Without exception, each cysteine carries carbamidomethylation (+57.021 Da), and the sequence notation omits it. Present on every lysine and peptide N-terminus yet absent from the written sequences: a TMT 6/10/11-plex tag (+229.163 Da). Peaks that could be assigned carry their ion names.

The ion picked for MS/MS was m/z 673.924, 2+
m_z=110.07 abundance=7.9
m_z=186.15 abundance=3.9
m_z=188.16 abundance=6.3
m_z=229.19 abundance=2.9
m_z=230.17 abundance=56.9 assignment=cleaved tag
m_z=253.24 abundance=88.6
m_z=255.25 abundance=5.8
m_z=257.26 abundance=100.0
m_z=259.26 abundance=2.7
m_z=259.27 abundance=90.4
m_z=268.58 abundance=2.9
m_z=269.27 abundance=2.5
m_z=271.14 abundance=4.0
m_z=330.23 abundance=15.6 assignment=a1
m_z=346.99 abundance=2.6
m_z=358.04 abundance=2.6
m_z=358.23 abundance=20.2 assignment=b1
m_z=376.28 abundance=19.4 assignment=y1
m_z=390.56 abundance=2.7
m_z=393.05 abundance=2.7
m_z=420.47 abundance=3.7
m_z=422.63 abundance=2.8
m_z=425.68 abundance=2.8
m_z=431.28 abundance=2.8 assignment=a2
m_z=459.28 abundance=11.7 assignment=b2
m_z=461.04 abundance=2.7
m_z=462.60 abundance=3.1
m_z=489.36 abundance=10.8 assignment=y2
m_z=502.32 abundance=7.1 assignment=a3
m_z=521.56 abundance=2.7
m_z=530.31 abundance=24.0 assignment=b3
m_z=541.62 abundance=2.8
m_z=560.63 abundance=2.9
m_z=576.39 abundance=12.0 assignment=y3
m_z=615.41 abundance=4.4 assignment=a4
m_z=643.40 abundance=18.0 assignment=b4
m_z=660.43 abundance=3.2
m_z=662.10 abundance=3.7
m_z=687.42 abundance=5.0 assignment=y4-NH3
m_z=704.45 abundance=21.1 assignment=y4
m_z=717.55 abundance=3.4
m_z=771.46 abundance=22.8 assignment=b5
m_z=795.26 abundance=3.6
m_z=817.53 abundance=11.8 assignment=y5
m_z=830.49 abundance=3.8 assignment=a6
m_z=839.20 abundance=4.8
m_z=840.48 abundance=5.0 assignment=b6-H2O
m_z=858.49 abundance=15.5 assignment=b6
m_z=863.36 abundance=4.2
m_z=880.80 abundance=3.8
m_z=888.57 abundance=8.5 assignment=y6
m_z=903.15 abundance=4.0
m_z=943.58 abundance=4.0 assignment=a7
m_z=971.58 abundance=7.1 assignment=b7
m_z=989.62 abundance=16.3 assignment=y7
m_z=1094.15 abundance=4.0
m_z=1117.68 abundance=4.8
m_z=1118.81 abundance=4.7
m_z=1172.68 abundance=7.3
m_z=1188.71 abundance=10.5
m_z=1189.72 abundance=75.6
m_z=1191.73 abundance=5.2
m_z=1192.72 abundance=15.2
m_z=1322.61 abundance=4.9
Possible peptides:
* QTALQSIK | 99%
Chemical formula: C54[13C]8H109N13[15N]2O17; Theoretical neutral mass: 1345.8335 Da; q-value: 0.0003; Taxon: Mytilus galloprovincialis; Neutral mass: 1345.833 Da; Order not shown by the fragments: none

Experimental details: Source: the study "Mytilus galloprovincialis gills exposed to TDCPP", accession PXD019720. This one is from Mytilus galloprovincialis. Sample conditions: run type: fraction series; material: gills; mixed conditions: control, solvent control (acetone) and TDCPP 10 µg/L at 7 and 28 days; extract: high pH reversed-phase peptide fraction; fraction: fraction 6. The protease here was trypsin. The instrument used was LTQ Orbitrap Elite.